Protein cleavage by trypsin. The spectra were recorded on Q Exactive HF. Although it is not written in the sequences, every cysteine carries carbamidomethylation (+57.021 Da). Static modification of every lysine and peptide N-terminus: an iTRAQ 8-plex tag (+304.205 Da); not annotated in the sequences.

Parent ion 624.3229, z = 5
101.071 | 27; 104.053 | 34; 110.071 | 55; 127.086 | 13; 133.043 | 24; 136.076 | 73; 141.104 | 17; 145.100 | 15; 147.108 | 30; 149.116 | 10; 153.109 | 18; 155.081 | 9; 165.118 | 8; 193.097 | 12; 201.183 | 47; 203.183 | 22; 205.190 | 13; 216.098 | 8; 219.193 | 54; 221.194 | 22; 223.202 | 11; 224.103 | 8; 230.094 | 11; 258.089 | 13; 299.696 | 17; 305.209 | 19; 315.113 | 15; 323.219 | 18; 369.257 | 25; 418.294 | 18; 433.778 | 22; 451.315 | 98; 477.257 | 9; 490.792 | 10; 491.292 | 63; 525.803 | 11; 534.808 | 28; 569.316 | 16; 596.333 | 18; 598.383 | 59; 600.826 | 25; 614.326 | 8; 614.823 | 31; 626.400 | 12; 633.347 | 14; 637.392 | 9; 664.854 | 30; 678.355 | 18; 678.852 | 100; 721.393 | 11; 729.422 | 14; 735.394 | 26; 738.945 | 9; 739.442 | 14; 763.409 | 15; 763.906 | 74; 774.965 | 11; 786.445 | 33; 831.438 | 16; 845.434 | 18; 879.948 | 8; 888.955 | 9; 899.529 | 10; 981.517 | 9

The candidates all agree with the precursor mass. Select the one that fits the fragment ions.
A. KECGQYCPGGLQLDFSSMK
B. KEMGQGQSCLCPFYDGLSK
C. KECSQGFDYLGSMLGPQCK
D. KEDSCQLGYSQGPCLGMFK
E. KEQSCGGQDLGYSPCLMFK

D

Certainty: high
Assignments:
b(6) 2+	678.852
y(1)	451.315
b(8) 2+	763.906
imm Y	136.076
b(3) 2+	491.292
y(2)	598.383
imm M	104.053
y(4)	786.445
b(5) 2+	614.823
b(4) 2+	534.808
imm Q	101.071
b(7) 2+	735.394
b(1) 2+	369.257
imm C(cam)	133.043
b(2) 2+	433.778
whole tag	305.209
b(9) 2+	845.434
y(2) 2+	299.696
internal GPC	315.113
y(3)	729.422
internal GP-CO	127.086
internal PC	258.089
b(4)-H2O 2+	525.803
internal PC-CO	230.094
y(5)	899.529
b(10) 2+	888.955
internal GP	155.081
b(10)-H2O 2+	879.948
internal SQ	216.098